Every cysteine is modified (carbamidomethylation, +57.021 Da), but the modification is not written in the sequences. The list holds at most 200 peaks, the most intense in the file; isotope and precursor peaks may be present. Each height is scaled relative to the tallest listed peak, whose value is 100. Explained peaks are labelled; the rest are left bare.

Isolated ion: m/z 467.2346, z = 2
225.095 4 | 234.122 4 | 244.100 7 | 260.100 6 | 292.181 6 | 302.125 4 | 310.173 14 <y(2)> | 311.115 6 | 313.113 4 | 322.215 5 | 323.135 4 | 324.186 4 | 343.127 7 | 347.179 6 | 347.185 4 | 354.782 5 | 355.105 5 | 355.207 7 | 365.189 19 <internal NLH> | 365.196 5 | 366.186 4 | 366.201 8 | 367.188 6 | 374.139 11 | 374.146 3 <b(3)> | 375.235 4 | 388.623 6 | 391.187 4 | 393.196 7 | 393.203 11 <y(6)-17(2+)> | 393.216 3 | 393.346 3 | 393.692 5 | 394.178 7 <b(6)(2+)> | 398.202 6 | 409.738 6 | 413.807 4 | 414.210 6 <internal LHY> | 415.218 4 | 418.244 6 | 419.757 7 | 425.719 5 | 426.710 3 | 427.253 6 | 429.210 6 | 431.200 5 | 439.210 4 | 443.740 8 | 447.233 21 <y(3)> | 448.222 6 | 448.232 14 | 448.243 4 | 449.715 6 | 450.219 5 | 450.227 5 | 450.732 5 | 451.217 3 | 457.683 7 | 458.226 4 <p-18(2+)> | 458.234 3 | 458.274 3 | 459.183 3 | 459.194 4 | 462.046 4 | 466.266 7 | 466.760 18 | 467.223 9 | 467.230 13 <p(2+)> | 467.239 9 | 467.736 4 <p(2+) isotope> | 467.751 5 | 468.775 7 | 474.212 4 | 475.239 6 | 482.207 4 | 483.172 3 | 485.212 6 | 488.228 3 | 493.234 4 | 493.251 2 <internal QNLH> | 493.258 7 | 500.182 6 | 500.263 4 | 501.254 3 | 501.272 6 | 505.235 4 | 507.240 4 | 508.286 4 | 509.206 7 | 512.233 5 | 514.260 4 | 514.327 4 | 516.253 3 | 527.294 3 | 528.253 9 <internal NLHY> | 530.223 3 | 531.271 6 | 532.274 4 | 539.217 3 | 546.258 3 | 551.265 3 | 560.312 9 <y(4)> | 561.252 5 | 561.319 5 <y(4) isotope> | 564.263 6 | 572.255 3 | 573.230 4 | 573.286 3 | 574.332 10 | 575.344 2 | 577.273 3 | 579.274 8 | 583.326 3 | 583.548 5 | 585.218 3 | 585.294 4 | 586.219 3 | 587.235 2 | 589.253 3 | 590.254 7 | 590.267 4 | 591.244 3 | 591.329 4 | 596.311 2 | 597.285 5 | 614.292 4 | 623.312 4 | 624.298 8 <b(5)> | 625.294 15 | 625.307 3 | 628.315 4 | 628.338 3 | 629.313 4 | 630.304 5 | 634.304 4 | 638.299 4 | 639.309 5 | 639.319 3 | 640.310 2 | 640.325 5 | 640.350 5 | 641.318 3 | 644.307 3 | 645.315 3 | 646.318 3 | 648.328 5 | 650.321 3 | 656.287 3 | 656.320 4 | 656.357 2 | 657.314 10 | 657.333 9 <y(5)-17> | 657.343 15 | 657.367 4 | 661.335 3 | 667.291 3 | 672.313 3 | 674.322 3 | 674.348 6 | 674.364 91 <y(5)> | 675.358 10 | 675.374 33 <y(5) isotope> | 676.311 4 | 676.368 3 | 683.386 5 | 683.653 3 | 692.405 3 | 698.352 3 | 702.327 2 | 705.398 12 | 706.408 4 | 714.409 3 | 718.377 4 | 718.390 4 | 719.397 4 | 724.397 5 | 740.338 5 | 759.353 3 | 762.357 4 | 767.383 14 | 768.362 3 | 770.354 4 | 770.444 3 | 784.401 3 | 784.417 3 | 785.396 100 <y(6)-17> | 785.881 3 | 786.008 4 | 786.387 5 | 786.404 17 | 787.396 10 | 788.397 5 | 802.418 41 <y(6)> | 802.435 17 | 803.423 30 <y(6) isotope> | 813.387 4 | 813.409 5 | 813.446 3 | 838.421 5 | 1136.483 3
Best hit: MQNLHYK, confident, 98%
Calculated mass: 932.4538 Da
Precursor error: +0.9 ppm
Share of listed intensity explained: 33%
From protein: Aminopeptidase (NEF87_002582, A0ABY6HVA7)
Position in protein: 1-7

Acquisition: This one is from Candidatus Lokiarchaeum ossiferum. Experimental condition: material: formaldehyde-crosslinked cell lysate; treatment: IgG beads (control); extract: immunoprecipitation, on-bead digest. Protein cleavage by trypsin. What were the spectra measured on? timsTOF HT.